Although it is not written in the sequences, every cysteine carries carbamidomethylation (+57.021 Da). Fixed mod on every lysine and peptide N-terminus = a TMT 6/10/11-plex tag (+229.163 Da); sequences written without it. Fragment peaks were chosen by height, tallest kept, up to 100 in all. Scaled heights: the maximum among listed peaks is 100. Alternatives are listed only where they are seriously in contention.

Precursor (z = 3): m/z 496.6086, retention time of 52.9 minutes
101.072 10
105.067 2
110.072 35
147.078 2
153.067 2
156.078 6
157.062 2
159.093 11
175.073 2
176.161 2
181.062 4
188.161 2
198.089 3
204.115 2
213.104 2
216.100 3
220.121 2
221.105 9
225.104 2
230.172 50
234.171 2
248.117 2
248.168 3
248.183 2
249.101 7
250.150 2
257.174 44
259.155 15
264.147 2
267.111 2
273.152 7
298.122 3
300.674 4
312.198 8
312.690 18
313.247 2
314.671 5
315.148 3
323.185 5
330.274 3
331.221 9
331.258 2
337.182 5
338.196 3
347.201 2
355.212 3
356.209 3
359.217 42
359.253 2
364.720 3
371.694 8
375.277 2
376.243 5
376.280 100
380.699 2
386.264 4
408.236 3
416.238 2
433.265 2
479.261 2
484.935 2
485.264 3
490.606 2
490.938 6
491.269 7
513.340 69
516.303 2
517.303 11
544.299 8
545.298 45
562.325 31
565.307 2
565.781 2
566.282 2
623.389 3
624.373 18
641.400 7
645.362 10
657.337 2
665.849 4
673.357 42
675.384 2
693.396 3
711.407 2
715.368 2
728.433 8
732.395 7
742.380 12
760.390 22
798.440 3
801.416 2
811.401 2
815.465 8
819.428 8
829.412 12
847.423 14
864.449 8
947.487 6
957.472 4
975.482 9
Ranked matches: {"EWQSSQHK": "very high, 99%"}
PTMs: only the fixed ones; Molecular formula: C60[13C]8H104N16[15N]2O19; Monoisotopic mass: 1486.7934 Da; Cleavages seen: 7 of 7; Source protein: DUF4367 domain-containing protein (Dhaf_3810, B8FRR6); Location: 89-96; Observed mass: 1486.804 Da; Stretches of unproven order: none
Assigned peaks: 376.280 is y1; 513.340 is y2; 257.174 is y2++; 641.400 is y3; 728.433 is y4; 364.720 is y4++; 815.465 is y5; 408.236 is y5++; 565.307 is y7++; 359.217 is b1; 545.298 is b2; 673.357 is b3; 760.390 is b4; 847.423 is b5; 975.482 is b6; 359.253 is y1-NH3; 623.389 is y3-H2O; 624.373 is y3-NH3; 312.690 is y3-NH3++; 711.407 is y4-NH3; 356.209 is y4-NH3++; 798.440 is y5-NH3; 742.380 is b4-H2O; 829.412 is b5-H2O; 957.472 is b6-H2O; 331.221 is a1; 517.303 is a2; 645.362 is a3; 732.395 is a4; 819.428 is a5; 947.487 is a6; 490.606 is precursor-H2O+++; 490.938 is precursor-NH3+++; 147.078 is int. SS-CO; 157.062 is int. SS-H2O; 175.073 is int. SS; 198.089 is int. QS-H2O; 216.100 is int. QS; 315.148 is int. WQ; 101.072 is Q immonium; 110.072 is H immonium; 159.093 is W immonium; 230.172 is whole tag; 491.269 is precursor-NH3+++ isotope

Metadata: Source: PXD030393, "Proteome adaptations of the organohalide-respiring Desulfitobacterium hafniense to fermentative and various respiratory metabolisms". The analysed material came from Desulfitobacterium hafniense DCB-2. Sample details: strain: DCB-2; material: cells; extract: OFF-Gel peptide fraction; fraction: 10. Protease: trypsin. Data were collected with HCD fragmentation on Orbitrap Fusion Lumos.